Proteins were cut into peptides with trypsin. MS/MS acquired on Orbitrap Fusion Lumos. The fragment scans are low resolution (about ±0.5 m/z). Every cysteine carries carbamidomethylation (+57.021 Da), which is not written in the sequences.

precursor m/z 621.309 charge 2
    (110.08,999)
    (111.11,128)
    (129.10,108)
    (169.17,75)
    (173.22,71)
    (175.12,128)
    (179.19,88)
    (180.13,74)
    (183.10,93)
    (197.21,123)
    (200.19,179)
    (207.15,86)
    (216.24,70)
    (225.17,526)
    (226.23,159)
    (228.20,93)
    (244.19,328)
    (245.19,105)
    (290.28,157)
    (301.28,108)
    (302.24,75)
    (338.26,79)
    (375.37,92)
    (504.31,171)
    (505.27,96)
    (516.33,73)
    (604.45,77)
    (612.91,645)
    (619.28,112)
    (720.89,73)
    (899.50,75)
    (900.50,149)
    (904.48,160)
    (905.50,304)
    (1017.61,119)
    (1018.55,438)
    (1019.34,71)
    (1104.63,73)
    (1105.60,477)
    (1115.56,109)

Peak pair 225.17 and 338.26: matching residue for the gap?
The gap is 113.09, which matches leucine or isoleucine (L/I), residue mass 113.08.

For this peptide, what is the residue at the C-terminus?
R = arginine.

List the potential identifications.
HSLGLDDESLR [0.99]

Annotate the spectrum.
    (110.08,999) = n/a
    (111.11,128) = n/a
    (129.10,108) = n/a
    (169.17,75) = n/a
    (173.22,71) = n/a
    (175.12,128) = y1
    (179.19,88) = n/a
    (180.13,74) = n/a
    (183.10,93) = n/a
    (197.21,123) = a2
    (200.19,179) = n/a
    (207.15,86) = b2-H2O
    (216.24,70) = n/a
    (225.17,526) = b2
    (226.23,159) = n/a
    (228.20,93) = n/a
    (244.19,328) = n/a
    (245.19,105) = n/a
    (290.28,157) = n/a
    (301.28,108) = y5-H2O^2+
    (302.24,75) = n/a
    (338.26,79) = b3
    (375.37,92) = y3
    (504.31,171) = y4
    (505.27,96) = n/a
    (516.33,73) = n/a
    (604.45,77) = n/a
    (612.91,645) = n/a
    (619.28,112) = y5
    (720.89,73) = n/a
    (899.50,75) = n/a
    (900.50,149) = n/a
    (904.48,160) = y8
    (905.50,304) = n/a
    (1017.61,119) = y9
    (1018.55,438) = n/a
    (1019.34,71) = n/a
    (1104.63,73) = y10
    (1105.60,477) = n/a
    (1115.56,109) = n/a

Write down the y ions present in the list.
y1, y3, y4, y5, y8, y9 and y10.

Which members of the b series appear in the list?
b2 and b3.